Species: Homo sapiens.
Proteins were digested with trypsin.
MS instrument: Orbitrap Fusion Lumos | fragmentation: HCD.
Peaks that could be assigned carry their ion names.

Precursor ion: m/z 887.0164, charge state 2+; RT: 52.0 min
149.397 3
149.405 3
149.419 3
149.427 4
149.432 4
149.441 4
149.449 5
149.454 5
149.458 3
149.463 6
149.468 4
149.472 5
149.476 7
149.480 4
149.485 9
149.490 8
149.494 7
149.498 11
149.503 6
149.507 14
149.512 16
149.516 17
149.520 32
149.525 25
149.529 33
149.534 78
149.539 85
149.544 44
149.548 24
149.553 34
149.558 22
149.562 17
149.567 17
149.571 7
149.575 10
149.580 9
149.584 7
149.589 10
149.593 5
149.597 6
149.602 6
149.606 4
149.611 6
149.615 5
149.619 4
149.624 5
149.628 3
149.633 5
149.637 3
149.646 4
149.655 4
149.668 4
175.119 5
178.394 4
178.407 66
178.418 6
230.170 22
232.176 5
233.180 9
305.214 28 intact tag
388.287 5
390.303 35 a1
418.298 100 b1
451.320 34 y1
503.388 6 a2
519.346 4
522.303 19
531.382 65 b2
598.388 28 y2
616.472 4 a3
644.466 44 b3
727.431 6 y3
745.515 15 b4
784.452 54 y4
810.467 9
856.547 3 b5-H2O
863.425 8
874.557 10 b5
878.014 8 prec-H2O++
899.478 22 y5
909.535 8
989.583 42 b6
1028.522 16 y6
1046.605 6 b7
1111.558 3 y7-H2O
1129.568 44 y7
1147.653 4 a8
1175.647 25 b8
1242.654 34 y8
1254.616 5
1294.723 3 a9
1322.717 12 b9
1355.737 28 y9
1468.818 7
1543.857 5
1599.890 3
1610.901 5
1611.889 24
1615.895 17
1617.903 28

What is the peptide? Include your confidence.
1) [TMTpro]-IIITEDGEFK[TMTpro] 0.99